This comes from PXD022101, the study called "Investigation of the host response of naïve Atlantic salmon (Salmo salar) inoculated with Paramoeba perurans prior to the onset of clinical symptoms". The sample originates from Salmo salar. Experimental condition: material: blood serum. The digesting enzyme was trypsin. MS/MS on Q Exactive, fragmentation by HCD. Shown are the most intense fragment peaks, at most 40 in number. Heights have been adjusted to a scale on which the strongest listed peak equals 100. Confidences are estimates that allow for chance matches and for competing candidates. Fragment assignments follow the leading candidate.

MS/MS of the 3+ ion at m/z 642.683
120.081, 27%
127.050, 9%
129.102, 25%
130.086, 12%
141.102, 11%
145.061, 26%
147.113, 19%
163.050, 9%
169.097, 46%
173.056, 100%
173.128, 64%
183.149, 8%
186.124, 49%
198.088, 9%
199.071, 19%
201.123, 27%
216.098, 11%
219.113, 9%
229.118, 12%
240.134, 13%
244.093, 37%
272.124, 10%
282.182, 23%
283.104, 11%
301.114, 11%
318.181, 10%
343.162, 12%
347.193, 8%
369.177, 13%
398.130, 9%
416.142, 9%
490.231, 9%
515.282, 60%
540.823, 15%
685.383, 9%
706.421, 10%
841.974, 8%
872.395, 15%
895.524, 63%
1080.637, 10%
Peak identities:
120.081 → immonium F
129.102 → y1-H2O
130.086 → y1-NH3
141.102 → int(PA-CO)
145.061 → a2
147.113 → y1
169.097 → int(PA)
173.056 → b2
216.098 → a3
219.113 → int(AF)
240.134 → int(PAA)
244.093 → b3
272.124 → int(GDV)
282.182 → int(PLA)
283.104 → b4-H2O
301.114 → b4
318.181 → int(VAF)
343.162 → int(AGDV)
347.193 → y3
369.177 → int(PAAE)
398.130 → b5-H2O
416.142 → b5
515.282 → y5
540.823 → y10²⁺
685.383 → y7
706.421 → y13²⁺
841.974 → y16²⁺
895.524 → y9
1080.637 → y10
Rank 1: DGAGDVAFIK[+57.0215]PLAVPAAEK 90%
Modifications: carbamidomethylation on K10
Formula: C87H140N22O27
Theoretical neutral mass: 1925.0258 Da
Intensity explained: 73%
Bond coverage: 11 of 18
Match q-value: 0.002
Neutral mass: 1925.027 Da
Stretches of unproven order: D1-G2, A7-I9, P11-L12, A13-V14, P15-A16, A17-E18